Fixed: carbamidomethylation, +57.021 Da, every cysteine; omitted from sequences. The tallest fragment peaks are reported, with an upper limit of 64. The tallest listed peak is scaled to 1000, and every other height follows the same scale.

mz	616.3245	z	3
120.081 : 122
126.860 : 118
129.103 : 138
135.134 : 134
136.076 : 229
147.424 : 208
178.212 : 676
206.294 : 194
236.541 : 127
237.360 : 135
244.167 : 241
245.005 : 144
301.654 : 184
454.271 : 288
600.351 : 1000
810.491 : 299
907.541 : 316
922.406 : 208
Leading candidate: HLQACTGTAPPIPGLASR (tentative)
Measured neutral mass: 1845.952 Da
Fragment ions: 454.271 y(9)(2+) | 600.351 y(6) | 810.491 y(8) | 907.541 y(9) | 922.406 b(9)-H2O

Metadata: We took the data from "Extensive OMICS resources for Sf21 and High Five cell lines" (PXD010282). The study's record names Spodoptera frugiperda and Trichoplusia ni. Recorded for this sample: strain: High Five; material: cells; extract: tryptic peptides, high pH reversed-phase prefractionated; method: MaxQuant Andromeda peak list, HCD FTMS. Digestion of the proteins employed trypsin. Note that fragments of known charge are reported as if singly charged.